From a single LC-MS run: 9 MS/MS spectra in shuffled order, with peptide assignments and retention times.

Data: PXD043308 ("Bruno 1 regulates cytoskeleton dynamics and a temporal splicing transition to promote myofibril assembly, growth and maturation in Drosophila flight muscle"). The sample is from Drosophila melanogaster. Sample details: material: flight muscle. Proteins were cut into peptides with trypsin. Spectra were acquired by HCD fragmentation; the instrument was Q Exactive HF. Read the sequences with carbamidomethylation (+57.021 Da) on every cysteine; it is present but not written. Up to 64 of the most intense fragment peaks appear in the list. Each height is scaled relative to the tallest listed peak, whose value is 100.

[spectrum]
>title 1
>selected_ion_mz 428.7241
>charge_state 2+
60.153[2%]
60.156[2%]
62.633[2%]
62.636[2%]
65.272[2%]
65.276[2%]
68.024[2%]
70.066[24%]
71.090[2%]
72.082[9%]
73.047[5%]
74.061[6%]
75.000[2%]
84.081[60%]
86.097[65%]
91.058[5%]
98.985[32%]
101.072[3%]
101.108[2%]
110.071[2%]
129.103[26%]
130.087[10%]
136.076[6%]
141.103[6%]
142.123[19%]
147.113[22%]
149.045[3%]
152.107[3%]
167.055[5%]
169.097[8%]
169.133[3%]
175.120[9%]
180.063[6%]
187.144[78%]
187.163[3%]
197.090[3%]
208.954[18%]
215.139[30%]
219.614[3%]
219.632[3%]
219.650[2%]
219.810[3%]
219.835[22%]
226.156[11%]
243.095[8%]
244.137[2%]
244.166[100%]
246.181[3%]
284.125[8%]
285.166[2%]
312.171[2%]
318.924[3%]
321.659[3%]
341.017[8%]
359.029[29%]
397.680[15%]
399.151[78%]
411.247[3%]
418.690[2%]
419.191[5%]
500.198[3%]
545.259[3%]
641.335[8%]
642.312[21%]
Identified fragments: 147.113 [y1 +K], 244.166 [y2 +P], 545.259 [y5 +ADD], 642.312 [y6 +P], 321.659 [y6^2], 215.139 [b2 +IT], 129.103 [y1-18], 130.087 [y1-17], 226.156 [y2-18], 187.144 [a2], 141.103 [int PA-28], 169.097 [int PA], 284.125 [int PAD], 399.151 [int PADD], 70.066 [Imm-P], 74.061 [Imm-T], 84.081 [Imm-K-17], 86.097 [Imm-L/I], 101.108 [Imm-K]
Top hit: ITPADDPK - 95%
Elution time: 21.1 minutes

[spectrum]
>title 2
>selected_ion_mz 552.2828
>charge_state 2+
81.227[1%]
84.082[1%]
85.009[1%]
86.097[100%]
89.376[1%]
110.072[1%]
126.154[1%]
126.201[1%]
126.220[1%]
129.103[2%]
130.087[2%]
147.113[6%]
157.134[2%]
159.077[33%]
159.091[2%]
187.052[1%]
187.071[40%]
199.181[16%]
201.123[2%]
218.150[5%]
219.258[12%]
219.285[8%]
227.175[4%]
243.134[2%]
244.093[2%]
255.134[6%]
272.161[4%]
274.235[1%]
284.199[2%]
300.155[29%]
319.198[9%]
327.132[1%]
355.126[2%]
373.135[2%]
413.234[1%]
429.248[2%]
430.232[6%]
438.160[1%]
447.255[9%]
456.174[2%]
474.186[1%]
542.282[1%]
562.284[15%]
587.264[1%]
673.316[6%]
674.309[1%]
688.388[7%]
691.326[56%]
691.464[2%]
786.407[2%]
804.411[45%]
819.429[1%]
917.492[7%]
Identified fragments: 147.113 [y1 +K], 218.150 [y2 +A], 319.198 [y3 +T], 447.255 [y4 +Q], 562.284 [y5 +D], 691.326 [y6 +E], 804.411 [y7 +I], 917.492 [y8 +L], 187.071 [b2 +DA], 300.155 [b3 +L], 542.282 [b5 +IE], 129.103 [y1-18], 130.087 [y1-17], 201.123 [y2-17], 429.248 [y4-18], 430.232 [y4-17], 673.316 [y6-18], 786.407 [y7-18], 159.077 [a2], 272.161 [a3], 199.181 [int LI-28], 227.175 [int LI], 243.134 [int IE], 244.093 [int DQ], 355.126 [int EDQ-18], 373.135 [int EDQ], 474.186 [int EDQT], 84.082 [Imm-K-17], 86.097 [Imm-L/I]
Top hit: DALIEDQTAK - 99%
Elution time: 37.7 minutes

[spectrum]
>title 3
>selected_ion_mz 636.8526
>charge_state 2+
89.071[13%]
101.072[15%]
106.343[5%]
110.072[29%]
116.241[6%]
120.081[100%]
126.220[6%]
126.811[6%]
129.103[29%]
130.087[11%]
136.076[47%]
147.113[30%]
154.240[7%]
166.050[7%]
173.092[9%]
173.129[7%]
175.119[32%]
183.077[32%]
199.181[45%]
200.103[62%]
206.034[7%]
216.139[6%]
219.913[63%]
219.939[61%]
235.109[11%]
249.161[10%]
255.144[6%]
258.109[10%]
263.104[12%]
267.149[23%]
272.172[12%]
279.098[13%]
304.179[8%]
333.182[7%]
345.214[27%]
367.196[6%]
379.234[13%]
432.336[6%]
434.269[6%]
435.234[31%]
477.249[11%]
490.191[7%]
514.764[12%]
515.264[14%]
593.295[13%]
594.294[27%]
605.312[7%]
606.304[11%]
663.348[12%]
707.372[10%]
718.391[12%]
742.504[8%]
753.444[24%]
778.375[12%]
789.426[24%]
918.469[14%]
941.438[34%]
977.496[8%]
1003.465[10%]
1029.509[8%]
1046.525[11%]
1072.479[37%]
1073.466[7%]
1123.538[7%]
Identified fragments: 147.113 [y1 +K], 477.249 [y4 +CGL], 605.312 [y5 +Q], 718.391 [y6 +L], 789.426 [y7 +A], 918.469 [y8 +E], 1046.525 [y9 +Q], 129.103 [y1-18], 130.087 [y1-17], 1029.509 [y9-17], 514.764 [y9-18^2], 199.181 [a2], 101.072 [Imm-Q], 515.264 [y9-18^2+i]
Top hit: LIQEALQCGLK - 99%
Elution time: 52.0 minutes

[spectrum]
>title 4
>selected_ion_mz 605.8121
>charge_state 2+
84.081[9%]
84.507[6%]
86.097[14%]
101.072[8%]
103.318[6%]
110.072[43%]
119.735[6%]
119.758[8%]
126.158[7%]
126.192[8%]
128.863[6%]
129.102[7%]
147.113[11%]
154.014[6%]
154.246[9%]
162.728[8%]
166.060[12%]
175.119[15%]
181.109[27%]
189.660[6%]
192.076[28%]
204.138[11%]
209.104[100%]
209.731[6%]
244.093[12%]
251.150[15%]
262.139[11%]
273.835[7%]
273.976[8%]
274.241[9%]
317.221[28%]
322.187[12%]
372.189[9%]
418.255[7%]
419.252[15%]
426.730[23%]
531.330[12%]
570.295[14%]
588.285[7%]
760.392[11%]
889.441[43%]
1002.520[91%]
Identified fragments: 175.119 [y1 +R], 531.330 [y5], 760.392 [y7 +ND], 889.441 [y8 +E], 1002.520 [y9 +L], 570.295 [y10^2 +H], 209.104 [b2 +AH], 322.187 [b3 +L], 372.189 [y7-17^2], 181.109 [a2], 244.093 [int EN], 251.150 [int HL], 86.097 [Imm-L/I], 110.072 [Imm-H]
Top hit: AHLENDAIATR - 99%
Elution time: 33.3 minutes

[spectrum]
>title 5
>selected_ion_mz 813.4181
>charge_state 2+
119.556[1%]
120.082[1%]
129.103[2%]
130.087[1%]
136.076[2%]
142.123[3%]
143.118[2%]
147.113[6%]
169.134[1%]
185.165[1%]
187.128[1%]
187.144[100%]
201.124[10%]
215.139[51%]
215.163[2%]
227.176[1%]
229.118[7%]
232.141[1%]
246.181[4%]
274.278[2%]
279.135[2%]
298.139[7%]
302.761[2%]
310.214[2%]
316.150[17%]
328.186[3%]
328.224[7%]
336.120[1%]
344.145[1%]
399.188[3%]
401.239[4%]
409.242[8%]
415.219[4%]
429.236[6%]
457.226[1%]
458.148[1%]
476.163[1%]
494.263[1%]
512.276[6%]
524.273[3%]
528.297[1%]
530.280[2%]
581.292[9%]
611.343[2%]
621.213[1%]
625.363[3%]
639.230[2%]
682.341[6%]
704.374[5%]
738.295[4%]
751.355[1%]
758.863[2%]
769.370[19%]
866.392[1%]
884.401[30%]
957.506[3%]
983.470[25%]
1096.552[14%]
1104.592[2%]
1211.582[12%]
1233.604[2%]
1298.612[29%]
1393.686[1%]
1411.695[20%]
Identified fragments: 147.113 [y1 +K], 246.181 [y2 +V], 409.242 [y3 +Y], 524.273 [y4 +D], 581.292 [y5 +G], 682.341 [y6 +T], 769.370 [y7 +S], 884.401 [y8 +D], 983.470 [y9 +V], 1096.552 [y10 +L], 1211.582 [y11 +D], 1298.612 [y12 +S], 1411.695 [y13 +L], 215.139 [b2 +TI], 328.224 [b3 +L], 530.280 [b5 +SD], 129.103 [y1-18], 130.087 [y1-17], 751.355 [y7-18], 866.392 [y8-18], 1393.686 [y13-18], 310.214 [b3-18], 512.276 [b5-18], 187.144 [a2], 201.124 [int LS], 227.176 [int IL], 229.118 [int DL], 298.139 [int LSD-18], 316.150 [int LSD], 328.186 [int DLV], 336.120 [int GDY], 415.219 [int SDLV], 429.236 [int ILSD], 136.076 [Imm-Y]
Top hit: TILSDLVDSTGDYVK - 99%
Elution time: 72.9 minutes

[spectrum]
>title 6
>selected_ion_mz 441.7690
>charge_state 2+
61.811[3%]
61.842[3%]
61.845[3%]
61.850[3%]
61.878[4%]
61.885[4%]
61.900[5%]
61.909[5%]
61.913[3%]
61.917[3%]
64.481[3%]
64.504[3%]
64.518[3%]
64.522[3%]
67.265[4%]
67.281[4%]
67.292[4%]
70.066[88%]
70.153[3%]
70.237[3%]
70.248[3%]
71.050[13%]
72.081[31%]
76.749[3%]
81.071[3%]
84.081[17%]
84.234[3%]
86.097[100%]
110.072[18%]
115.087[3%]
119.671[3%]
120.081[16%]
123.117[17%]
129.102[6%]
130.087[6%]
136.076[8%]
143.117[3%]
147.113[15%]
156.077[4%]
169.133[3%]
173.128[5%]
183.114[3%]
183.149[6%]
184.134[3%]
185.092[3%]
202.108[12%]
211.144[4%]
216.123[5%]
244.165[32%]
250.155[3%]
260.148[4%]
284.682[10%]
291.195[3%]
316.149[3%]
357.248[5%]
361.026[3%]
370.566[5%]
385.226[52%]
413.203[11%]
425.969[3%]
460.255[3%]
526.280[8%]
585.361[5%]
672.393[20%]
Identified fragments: 147.113 [y1 +K], 244.165 [y2 +P], 357.248 [y3 +L], 585.361 [y5 +LD], 672.393 [y6 +S], 385.226 [y7^2 +P], 211.144 [b2 +LP], 526.280 [b5 +SLD], 129.102 [y1-18], 130.087 [y1-17], 183.149 [a2], 185.092 [int PS], 316.149 [int SLD], 413.203 [int PSLD], 70.066 [Imm-P], 84.081 [Imm-K-17], 86.097 [Imm-L/I]
Top hit: LPSLDLPK - 99%
Elution time: 54.9 minutes

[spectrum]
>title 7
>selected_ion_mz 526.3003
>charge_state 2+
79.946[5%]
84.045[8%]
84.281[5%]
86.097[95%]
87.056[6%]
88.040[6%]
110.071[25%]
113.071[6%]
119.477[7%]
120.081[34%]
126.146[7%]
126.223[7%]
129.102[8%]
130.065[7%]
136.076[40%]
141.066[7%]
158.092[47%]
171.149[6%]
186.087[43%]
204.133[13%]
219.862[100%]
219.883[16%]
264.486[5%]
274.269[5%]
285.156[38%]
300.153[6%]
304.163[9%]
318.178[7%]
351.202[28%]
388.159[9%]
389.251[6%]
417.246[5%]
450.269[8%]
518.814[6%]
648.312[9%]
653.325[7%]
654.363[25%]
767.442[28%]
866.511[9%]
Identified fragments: 204.133 [y2 +GK], 351.202 [y3 +F], 450.269 [y4 +V], 654.363 [y6 +GF], 767.442 [y7 +L], 866.511 [y8 +V], 186.087 [b2 +NA], 285.156 [b3 +V], 129.102 [y1-18], 87.056 [a1], 158.092 [a2], 304.163 [int GFV], 318.178 [int LGF], 417.246 [int VLGF], 86.097 [Imm-L/I], 120.081 [Imm-F]
Top hit: NAVLGFVFGK - 99%
Elution time: 66.2 minutes

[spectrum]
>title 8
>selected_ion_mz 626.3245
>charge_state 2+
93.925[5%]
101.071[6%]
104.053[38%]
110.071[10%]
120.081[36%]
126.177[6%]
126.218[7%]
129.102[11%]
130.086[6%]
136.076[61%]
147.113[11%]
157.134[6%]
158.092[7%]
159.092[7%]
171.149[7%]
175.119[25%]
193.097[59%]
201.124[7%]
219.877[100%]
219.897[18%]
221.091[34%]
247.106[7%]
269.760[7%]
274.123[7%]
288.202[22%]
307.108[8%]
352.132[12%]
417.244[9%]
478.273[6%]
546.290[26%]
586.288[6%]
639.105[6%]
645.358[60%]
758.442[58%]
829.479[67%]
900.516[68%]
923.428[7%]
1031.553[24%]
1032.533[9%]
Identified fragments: 175.119 [y1 +R], 288.202 [y2 +L], 417.244 [y3 +E], 546.290 [y4 +E], 645.358 [y5 +V], 758.442 [y6 +L], 829.479 [y7 +A], 900.516 [y8 +A], 1031.553 [y9 +M], 221.091 [b2 +GY], 352.132 [b3 +M], 158.092 [y1-17], 193.097 [a2], 274.123 [int MAA], 104.053 [Imm-M], 136.076 [Imm-Y]
Top hit: GYMAALVEELR - 99%
Elution time: 67.4 minutes

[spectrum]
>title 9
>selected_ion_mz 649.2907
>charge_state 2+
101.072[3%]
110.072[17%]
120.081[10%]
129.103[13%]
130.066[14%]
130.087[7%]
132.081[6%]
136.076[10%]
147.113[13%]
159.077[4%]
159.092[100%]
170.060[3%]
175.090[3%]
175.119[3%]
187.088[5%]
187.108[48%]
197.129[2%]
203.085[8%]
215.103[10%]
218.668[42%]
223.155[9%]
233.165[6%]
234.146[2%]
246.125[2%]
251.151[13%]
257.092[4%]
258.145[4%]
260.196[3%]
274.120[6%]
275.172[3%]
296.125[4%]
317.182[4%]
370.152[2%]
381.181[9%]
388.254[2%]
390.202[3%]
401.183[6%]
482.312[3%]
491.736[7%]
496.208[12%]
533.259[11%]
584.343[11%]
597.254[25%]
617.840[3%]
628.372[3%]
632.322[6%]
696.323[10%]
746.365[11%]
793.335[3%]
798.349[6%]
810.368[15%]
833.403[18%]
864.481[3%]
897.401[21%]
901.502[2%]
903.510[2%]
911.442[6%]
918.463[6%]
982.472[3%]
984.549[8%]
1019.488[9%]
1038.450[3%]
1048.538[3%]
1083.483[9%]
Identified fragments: 147.113 [y1 +K], 234.146 [y2 +S], 381.181 [y3 +M(ox)], 496.208 [y4 +D], 597.254 [y5 +T], 696.323 [y6 +V], 810.368 [y7 +N], 897.401 [y8 +S], 1083.483 [y9 +W], 215.103 [b2 +DV], 401.183 [b3 +W], 129.103 [y1-18], 130.087 [y1-17], 317.182 [y3-64], 533.259 [y5-64], 632.322 [y6-64], 746.365 [y7-64], 793.335 [y7-17], 833.403 [y8-64], 1019.488 [y9-64], 187.108 [a2], 246.125 [int WS-28], 274.120 [int WS], 159.092 [Imm-W]
Top hit: DVWSNVTDM(ox)SK - 99%
Looks chimeric with: HLM(ox)GVEDLLQK [z=2] - 251.151 [b2], 275.172 [y2], 388.254 [y3], 798.349 [b7], 901.502 [y8], 1048.538 [y9]
Elution time: 51.0 minutes